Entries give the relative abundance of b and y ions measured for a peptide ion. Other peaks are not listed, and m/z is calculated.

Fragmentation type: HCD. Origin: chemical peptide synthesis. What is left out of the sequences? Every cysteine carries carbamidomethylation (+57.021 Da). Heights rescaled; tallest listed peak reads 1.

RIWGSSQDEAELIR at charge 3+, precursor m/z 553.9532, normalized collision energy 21
175.1190/0.22 y1
270.1924/0.18 b2
288.2030/0.22 y2
300.6663/0.06 b5^2+
301.1870/0.06 y5^2+
344.1823/0.03 b6^2+
365.7083/0.03 y6^2+
401.2871/0.39 y3
408.2116/0.09 b7^2+
423.2218/0.12 y7^2+
456.2718/0.25 b3
465.7250/0.35 b8^2+
487.2511/0.13 y8^2+
513.2932/0.14 b4
530.2463/0.39 b9^2+
530.3297/0.60 y4
565.7649/0.27 b10^2+
600.3253/0.51 b5
601.3668/1.00 y5
630.2862/0.19 b11^2+
686.8282/0.10 b12^2+
687.3573/0.35 b6
695.8335/0.06 y12^2+
730.4094/0.43 y6
815.4158/0.32 b7
845.4363/0.82 y7
930.4428/0.25 b8
973.4949/0.03 y8
1059.4854/0.09 b9
1060.5270/0.08 y9
1130.5225/0.01 b10
1259.5651/0.03 b11

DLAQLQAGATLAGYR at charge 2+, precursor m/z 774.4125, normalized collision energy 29
175.1190/0.06 y1
229.1183/0.46 b2
300.1554/0.33 b3
338.1823/0.04 y2
395.2037/0.17 y3
428.2140/0.43 b4
466.2408/0.17 y4
541.2980/0.28 b5
560.8091/0.03 y11^2+
579.3250/0.11 y5
624.8384/0.05 y12^2+
660.3569/0.04 y13^2+
669.3566/0.07 b6
680.3726/0.24 y6
740.3937/0.12 b7
751.4097/0.16 y7
797.4152/0.02 b8
808.4312/0.97 y8
868.4523/0.03 b9
879.4683/1.00 y9
1007.5269/0.99 y10
1120.6110/0.60 y11
1248.6696/0.11 y12
1319.7067/0.03 y13

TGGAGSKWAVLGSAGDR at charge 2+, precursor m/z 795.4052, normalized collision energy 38
159.0764/0.11 b2
175.1190/0.52 y1
216.0979/0.41 b3
287.1350/0.07 b4
290.1459/0.03 y2
344.1565/0.04 b5
347.1674/0.05 y3
418.2045/0.07 y4
431.1885/0.02 b6
458.2378/0.02 b10^2+
505.2365/0.09 y5
559.2834/0.05 b7
562.2579/0.41 y6
580.3146/0.03 y11^2+
675.3420/0.51 y7
745.3628/0.08 b8
774.4105/0.44 y8
816.3999/0.07 b9
845.4476/0.94 y9
915.4683/0.03 b10
1031.5269/1.00 y10
1159.6218/0.18 y11
1246.6538/0.10 y12
1303.6753/0.13 y13
1374.7124/0.02 y14

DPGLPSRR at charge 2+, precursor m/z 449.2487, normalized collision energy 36
175.1190/0.16 y1
213.0870/0.07 b2
258.1561/0.09 y4^2+
270.1085/0.11 b3
314.6981/0.04 y5^2+
343.2088/0.03 y6^2+
391.7352/1.00 y7^2+
418.2521/0.01 y3
515.3049/0.17 y4
628.3889/0.01 y5
685.4104/0.04 y6

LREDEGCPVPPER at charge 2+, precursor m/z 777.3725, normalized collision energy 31
175.1190/0.75 y1
498.2671/1.00 y4
514.2620/0.75 b4
643.3046/0.25 b5
694.3882/0.25 y6
911.4404/0.50 y8
1040.4829/0.50 y9
1056.4779/0.50 b9

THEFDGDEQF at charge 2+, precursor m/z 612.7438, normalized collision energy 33
166.0863/1.00 y1
239.1139/0.79 b2
294.1448/0.13 y2
315.6295/0.01 b5^2+
344.1403/0.03 b6^2+
368.1565/0.71 b3
401.6537/0.09 b7^2+
466.1750/0.04 b8^2+
515.2249/0.18 b4
630.2518/0.28 b5
687.2733/0.18 b6
802.3002/0.69 b7
931.3428/0.28 b8
1059.4014/0.09 b9

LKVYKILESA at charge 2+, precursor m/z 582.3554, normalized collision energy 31
177.0870/0.60 y2
242.1863/1.00 b2
306.1296/0.11 y3
341.2547/0.41 b3
494.3155/0.07 b8^2+
504.3181/0.51 b4
525.8134/0.74 y9^2+
532.2977/0.09 y5
537.8315/0.08 b9^2+
632.4130/0.11 b5
660.3926/0.26 y6
745.4971/0.15 b6
823.4560/0.55 y7
858.5811/0.14 b7
922.5244/1.00 y8
987.6237/0.19 b8
1050.6194/0.05 y9

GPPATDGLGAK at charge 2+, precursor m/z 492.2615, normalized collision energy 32
147.1128/0.05 y1
155.0815/0.32 b2
252.1343/0.06 b3
275.1714/0.05 y3
323.1714/0.02 b4
388.2554/0.02 y4
415.2243/0.07 y9^2+
445.2769/0.15 y5
463.7507/0.07 y10^2+
560.3038/0.05 y6
661.3515/0.12 y7
732.3887/0.14 y8
829.4414/1.00 y9

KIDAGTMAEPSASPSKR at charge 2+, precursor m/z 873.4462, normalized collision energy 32
175.1190/0.19 y1
357.2133/0.11 b3
415.2299/0.04 y8^2+
428.2504/0.04 b4
485.2718/0.04 b5
487.2987/0.07 y4
574.3307/0.07 y5
586.3195/0.07 b6
645.3679/0.04 y6
695.3432/0.07 y14^2+
717.3600/0.07 b7
752.8566/0.11 y15^2+
788.3971/0.07 b8
809.3987/0.07 y16^2+
829.4526/1.00 y8
917.4397/0.22 b9
958.4952/0.26 y9
1029.5323/0.37 y10
1160.5729/0.26 y11
1261.6205/0.15 y12
1318.6420/0.22 y13
1389.6791/0.22 y14
1504.7061/0.26 y15

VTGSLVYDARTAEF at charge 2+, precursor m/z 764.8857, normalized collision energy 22
166.0863/0.05 y1
201.1234/0.21 b2
258.1448/0.04 b3
295.1288/0.12 y2
345.1768/0.15 b4
366.1660/0.02 y3
458.2609/0.48 b5
467.2137/0.07 y4
557.3293/0.41 b6
582.3064/0.05 b11^2+
592.8010/0.01 y10^2+
617.8250/0.08 b12^2+
623.3148/0.11 y5
664.8277/0.07 y12^2+
682.3463/0.58 b13^2+
694.3519/0.20 y6
715.3515/0.11 y13^2+
720.3926/0.08 b7
809.3788/0.30 y7
835.4196/0.05 b8
906.4567/0.05 b9
972.4421/1.00 y8
1062.5579/0.08 b10
1071.5105/0.55 y9
1163.6055/0.04 b11
1184.5946/0.13 y10
1234.6426/0.13 b12
1271.6266/0.04 y11
1328.6481/0.16 y12
1363.6852/0.02 b13
1429.6958/0.02 y13

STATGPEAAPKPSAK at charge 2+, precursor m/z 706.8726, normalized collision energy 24
147.1128/0.07 y1
189.0870/0.14 b2
218.1499/0.05 y2
260.1241/0.12 b3
305.1819/0.03 y3
361.1718/0.29 b4
402.2347/0.47 y4
418.1932/0.17 b5
498.2797/0.40 y10^2+
526.7904/0.59 y11^2+
530.3297/0.02 y5
577.3142/1.00 y12^2+
612.8328/0.87 y13^2+
627.3824/0.70 y6
633.8199/0.03 b14^2+
644.2886/0.08 b7
663.3566/0.07 y14^2+
698.4196/0.35 y7
715.3257/0.10 b8
769.4567/0.25 y8
786.3629/0.24 b9
883.4156/0.03 b10
898.4993/0.06 y9
995.5520/0.89 y10
1011.5106/0.13 b11
1052.5735/0.66 y11
1153.6212/0.22 y12
1224.6583/0.08 y13
1266.6324/0.06 b14

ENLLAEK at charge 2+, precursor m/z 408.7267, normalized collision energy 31
147.1128/0.45 y1
244.0928/0.12 b2
276.1554/0.27 y2
347.1925/1.00 y3
357.1768/0.03 b3
460.2766/0.48 y4
470.2609/0.01 b4
573.3607/0.19 y5
687.4036/0.04 y6

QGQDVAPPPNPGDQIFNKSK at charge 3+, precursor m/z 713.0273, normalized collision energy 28
147.1128/0.01 y1
186.0873/0.04 b2
234.1448/0.03 y2
314.1459/0.05 b3
429.1729/0.04 b4
528.2413/0.04 b5
567.3011/0.16 y10^2+
599.2784/0.11 b6
623.3511/0.04 y5
624.3226/0.02 y11^2+
672.8489/0.05 y12^2+
696.3311/0.03 b7
721.3754/0.32 y13^2+
769.9017/1.00 y14^2+
805.4203/0.37 y15^2+
854.9545/0.03 y16^2+
864.4938/0.03 y7
912.4680/0.06 y17^2+
979.5208/0.02 y8
1004.4796/0.02 b10
1036.5422/0.02 y9
1133.5950/0.12 y10
1344.6907/0.06 y12
1441.7434/0.04 y13